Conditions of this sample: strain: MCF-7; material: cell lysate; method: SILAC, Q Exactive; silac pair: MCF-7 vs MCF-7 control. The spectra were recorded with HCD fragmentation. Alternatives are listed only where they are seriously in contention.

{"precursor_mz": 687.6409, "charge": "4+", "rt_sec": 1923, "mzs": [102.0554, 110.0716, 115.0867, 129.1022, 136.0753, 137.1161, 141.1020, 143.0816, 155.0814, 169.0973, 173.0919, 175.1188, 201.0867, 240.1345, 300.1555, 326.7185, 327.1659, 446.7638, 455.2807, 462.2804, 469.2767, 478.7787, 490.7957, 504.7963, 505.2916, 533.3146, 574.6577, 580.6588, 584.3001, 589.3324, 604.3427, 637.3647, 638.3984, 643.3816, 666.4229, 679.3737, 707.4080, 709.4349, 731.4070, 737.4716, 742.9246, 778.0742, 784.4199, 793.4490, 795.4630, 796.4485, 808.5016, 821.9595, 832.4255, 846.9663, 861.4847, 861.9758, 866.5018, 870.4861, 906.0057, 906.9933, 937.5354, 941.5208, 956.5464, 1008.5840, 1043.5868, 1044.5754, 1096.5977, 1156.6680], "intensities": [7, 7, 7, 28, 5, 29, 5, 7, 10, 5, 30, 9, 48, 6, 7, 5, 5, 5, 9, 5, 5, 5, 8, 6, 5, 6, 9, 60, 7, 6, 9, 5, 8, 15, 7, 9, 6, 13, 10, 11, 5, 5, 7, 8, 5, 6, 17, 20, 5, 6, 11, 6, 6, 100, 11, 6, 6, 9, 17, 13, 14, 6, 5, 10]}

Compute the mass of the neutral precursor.
Take the m/z, subtract 1.00728, multiply what remains by 4, and you get 2746.534 Da.

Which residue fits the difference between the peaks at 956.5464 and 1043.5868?
Difference 87.0404, in line with serine (S) (residue mass 87.0320).

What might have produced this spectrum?
AEVKKPAAAAAPGTAEKLSPKAATLAER
Assignment confidence: firm, 99%

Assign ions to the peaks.
102.0554: imm. E, 115.0867: internal-AA-CO, 141.1020: internal-PA-CO, 143.0816: internal-AA, 155.0814: internal-PG, 169.0973: internal-PA, 173.0919: a_2, 175.1188: y_1, 201.0867: b_2, 240.1345: internal-PAA, 300.1555: b_3, 327.1659: internal-APGT, 469.2767: b_10^2, 478.7787: y_9^2, 504.7963: b_11^2, 580.6588: y_17^3, 584.3001: internal-PGTAEK, 589.3324: y_5, 604.3427: y_18^3, 707.4080: y_13^2, 731.4070: y_7, 742.9246: y_14^2, 793.4490: y_15^2, 795.4630: b_8, 796.4485: b_17^2, 821.9595: y_16^2, 861.4847: y_17-H2O^2, 861.9758: y_17-NH3^2, 866.5018: b_9, 870.4861: y_17^2, 906.0057: y_18^2, 937.5354: b_10, 941.5208: y_19^2, 956.5464: y_9, 1008.5840: b_11, 1043.5868: y_10, 1096.5977: y_23^2, 1156.6680: y_11

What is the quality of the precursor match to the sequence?
We calculate m/z 687.6408, so the error is +0.1 ppm.

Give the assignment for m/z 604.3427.
The peak at m/z 604.3427 is the ion y_18^3, which here means the last 18 residues (APGTAEKLSPKAATLAER), charge 3+.